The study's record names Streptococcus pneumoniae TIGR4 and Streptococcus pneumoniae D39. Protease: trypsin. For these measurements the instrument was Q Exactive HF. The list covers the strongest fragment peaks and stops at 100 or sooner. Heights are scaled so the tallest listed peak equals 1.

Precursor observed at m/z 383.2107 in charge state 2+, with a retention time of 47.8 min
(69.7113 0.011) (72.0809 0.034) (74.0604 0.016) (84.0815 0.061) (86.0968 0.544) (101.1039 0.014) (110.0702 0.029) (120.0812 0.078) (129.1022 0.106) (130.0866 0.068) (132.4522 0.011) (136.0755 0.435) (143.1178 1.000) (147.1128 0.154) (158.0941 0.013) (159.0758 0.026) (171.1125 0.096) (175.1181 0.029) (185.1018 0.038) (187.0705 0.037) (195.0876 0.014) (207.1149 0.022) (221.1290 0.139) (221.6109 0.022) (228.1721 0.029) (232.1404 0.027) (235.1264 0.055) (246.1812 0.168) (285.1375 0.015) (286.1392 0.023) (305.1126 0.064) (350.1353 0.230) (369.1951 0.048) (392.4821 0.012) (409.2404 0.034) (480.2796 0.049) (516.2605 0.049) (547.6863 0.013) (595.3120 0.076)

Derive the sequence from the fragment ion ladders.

Precursor (2+) at m/z 383.2107: neutral mass 764.407 Da.

y ladder, read from the C-terminal end, beginning with water plus a proton (19.018):
y1 147.1128: +128.0950 = K
y2 246.1812: +99.0684 = V
y3 409.2404: +163.0592 = Y
y4 480.2796: +71.0392 = A
y5 595.3120: +115.0324 = D
From the last y ion to the whole peptide (MH+): 170.10 = possibly A + V, or G + L/I

b ladder, starting at 1.007 for a proton, read from the N-terminus:
b2 171.1125: +170.1052 = possibly A + V, or G + L/I
b3 286.1392: +115.0267 = D

Sequence with mass gaps: [gap 170.1052]DAYVK.

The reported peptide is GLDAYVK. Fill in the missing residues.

- GL: calculated 170.106, observed 170.1052
Peptide mass: 764.407 Da (calculated).

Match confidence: confident
Assigned peaks: {"imm. V": 72.0809, "imm. K-NH3": 84.0815, "imm. L/I": 86.0968, "y1-H2O": 129.1022, "y1-NH3": 130.0866, "imm. Y": 136.0755, "a2": 143.1178, "y1": 147.1128, "DA-CO internal": 159.0758, "b2": 171.1125, "DA internal": 187.0705, "y2-H2O": 228.1721, "y2": 246.1812, "b3": 286.1392, "DAY internal": 350.1353, "y3": 409.2404, "y4": 480.2796, "y5": 595.3120}